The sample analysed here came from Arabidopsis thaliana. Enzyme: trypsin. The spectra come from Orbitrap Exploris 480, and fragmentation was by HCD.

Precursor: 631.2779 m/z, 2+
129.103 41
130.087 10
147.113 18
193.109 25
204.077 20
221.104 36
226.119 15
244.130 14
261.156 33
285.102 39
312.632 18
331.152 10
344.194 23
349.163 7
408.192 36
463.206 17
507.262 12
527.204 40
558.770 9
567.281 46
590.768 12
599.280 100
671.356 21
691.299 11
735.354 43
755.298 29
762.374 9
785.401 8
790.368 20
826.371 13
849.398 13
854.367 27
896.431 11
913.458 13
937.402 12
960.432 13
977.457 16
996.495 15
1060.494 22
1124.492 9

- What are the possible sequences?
    HM(+15.99)QNPMVM(+15.99)NK (prob. 99%)

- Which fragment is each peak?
  129.103: y1-H2O
130.087: y1-NH3
147.113: y1
221.104: b2-CH4SO
244.130: y2-NH3
261.156: y2
285.102: b2
312.632: b5 2+
344.194: y3-CH4SO
349.163: b3-CH4SO
408.192: y3
463.206: b4-CH4SO
507.262: y4
527.204: b4
599.280: precursor-CH4SO 2+
671.356: y6-CH4SO
691.299: b6-CH4SO
735.354: y6
755.298: b6
785.401: y7-CH4SO
790.368: b7-CH4SO
826.371: a7
849.398: y7
854.367: b7
913.458: y8-CH4SO
937.402: b8-CH4SO
960.432: y8-NH3
977.457: y8
1060.494: y9-CH4SO
1124.492: y9

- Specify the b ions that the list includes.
  b2, b4, b5, b6 and b7.

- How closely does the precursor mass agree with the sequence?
  Computed m/z 631.2779, giving -0.1 ppm error.